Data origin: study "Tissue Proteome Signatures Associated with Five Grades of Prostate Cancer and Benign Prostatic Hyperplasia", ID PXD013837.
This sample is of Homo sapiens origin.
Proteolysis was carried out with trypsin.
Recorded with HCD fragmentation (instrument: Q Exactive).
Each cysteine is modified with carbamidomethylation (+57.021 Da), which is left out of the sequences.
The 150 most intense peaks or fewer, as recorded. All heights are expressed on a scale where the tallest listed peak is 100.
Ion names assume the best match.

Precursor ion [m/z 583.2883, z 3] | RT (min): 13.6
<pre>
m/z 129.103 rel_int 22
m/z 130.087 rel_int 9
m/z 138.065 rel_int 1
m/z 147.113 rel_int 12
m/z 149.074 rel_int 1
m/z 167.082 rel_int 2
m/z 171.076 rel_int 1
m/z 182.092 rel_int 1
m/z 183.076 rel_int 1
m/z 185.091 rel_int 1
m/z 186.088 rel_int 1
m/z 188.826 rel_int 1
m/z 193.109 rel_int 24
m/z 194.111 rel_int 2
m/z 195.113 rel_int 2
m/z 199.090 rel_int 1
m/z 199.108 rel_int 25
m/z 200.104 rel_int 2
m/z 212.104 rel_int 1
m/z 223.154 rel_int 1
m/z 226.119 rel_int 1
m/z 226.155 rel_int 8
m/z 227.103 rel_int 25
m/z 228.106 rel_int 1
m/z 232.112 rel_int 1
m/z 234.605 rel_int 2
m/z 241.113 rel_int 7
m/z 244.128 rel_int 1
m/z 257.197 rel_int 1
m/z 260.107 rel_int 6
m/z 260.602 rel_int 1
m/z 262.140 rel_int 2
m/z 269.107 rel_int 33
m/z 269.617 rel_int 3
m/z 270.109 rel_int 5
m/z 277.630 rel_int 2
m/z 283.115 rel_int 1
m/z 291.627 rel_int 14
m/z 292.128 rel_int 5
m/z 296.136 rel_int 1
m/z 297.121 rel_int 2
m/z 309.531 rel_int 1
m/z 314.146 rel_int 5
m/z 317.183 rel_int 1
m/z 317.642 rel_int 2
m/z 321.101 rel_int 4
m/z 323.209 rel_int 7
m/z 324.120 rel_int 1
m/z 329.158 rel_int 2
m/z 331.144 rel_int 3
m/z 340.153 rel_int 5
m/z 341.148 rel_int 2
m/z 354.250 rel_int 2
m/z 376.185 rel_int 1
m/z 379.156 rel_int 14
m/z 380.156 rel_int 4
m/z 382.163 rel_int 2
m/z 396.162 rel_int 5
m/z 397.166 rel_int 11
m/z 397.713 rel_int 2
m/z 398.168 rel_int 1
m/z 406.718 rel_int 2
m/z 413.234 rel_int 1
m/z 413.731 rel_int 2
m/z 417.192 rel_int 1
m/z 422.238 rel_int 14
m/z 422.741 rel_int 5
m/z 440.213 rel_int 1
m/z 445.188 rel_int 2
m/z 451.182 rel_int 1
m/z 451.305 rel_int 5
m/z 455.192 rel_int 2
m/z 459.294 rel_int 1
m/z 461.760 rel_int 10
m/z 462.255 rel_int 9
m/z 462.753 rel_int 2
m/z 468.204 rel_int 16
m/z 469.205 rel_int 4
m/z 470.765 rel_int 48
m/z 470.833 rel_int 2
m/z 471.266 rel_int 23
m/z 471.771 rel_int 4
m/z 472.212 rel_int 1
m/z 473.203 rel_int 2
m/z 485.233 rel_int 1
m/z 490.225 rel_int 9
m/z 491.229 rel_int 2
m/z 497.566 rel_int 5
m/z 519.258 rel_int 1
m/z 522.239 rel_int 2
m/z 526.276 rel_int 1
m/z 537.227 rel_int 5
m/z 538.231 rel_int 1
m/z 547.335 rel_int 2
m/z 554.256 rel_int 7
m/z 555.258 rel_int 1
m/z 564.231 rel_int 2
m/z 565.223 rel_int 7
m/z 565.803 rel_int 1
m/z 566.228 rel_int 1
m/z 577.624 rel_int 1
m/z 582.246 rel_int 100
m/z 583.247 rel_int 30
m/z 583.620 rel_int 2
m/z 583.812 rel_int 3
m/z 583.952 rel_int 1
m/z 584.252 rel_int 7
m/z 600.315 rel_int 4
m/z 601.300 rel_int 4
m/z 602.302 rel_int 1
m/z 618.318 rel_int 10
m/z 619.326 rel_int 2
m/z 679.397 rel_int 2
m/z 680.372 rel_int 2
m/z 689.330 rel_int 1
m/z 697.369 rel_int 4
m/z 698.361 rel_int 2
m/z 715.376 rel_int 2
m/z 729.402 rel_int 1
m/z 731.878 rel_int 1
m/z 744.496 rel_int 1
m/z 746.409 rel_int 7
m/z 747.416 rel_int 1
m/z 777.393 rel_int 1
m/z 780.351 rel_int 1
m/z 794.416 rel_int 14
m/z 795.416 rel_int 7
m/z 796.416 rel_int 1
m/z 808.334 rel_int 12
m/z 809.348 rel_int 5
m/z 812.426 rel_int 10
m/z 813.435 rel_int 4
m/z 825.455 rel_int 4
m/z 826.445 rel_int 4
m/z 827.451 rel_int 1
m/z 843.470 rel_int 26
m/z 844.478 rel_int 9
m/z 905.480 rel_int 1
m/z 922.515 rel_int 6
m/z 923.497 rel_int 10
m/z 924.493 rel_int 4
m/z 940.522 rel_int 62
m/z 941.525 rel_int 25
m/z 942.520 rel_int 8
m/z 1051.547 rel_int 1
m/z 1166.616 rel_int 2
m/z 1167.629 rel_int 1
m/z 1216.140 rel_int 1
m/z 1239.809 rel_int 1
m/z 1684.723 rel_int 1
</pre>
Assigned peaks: 147.113 is y1 +K | 262.140 is y2 +D | 376.185 is y3 +N | 490.225 is y4 +N | 618.318 is y5 +K | 746.409 is y6 +K | 843.470 is y7 +P | 422.238 is y7^2 | 940.522 is y8 +P | 470.765 is y8^2 | 1166.616 is y10 +PE | 269.107 is b2 +HM | 397.166 is b3 +Q | 468.204 is b4 +A | 234.605 is b4^2 | 291.627 is b5^2 +N | 340.153 is b6^2 +P | 808.334 is b7 +E | 129.103 is y1-18 | 130.087 is y1-17 | 244.128 is y2-18 | 472.212 is y4-18 | 473.203 is y4-17 | 600.315 is y5-18 | 601.300 is y5-17 | 825.455 is y7-18 | 826.445 is y7-17 | 413.234 is y7-18^2 | 922.515 is y8-18 | 923.497 is y8-17 | 461.760 is y8-18^2 | 462.255 is y8-17^2 | 1051.547 is y9-18 | 526.276 is y9-18^2 | 379.156 is b3-18 | 564.231 is b5-18 | 565.223 is b5-17 | 283.115 is b5-17^2 | 331.144 is b6-18^2 | 396.162 is b7-17^2 | 241.113 is a2 | 780.351 is a7 | 186.088 is internal AN | 195.113 is internal PP | 199.108 is internal PE-28 | 200.104 is internal QA | 212.104 is internal NP | 226.155 is internal PK | 227.103 is internal PE | 232.112 is internal MQ-28 | 257.197 is internal KK | 260.107 is internal MQ | 314.146 is internal QAN | 323.209 is internal PPK | 341.148 is internal NPE | 354.250 is internal PKK | 445.188 is internal MQAN | 451.305 is internal PPKK | 228.106 is internal PE isotope | 270.109 is b2 isotope | 292.128 is b5^2 isotope | 380.156 is b3-18 isotope | 398.168 is b3 isotope | 422.741 is y7^2 isotope | 462.753 is y8-17^2 isotope | 469.205 is b4 isotope | 471.266 is y8^2 isotope | 471.771 is y8^2 2nd isotope | 491.229 is y4 isotope | 566.228 is b5-17 isotope | 602.302 is y5-17 isotope | 619.326 is y5 isotope | 747.416 is y6 isotope | 827.451 is y7-17 isotope | 844.478 is y7 isotope | 924.493 is y8-17 isotope | 941.525 is y8 isotope | 942.520 is y8 2nd isotope | 1167.629 is y10 isotope
Likeliest peptide: HMQANPEPPKKNNDK, probability 99%
Modifications: none
Elemental formula: C73H118N24O24S
Mass error: -2.3 ppm
Share of listed intensity explained: 67%
Cleavages seen: 13 of 14
Protein match: Ras suppressor protein 1 (RSU1, Q15404)
Organism: Homo sapiens
Stretches of unproven order: H1-M2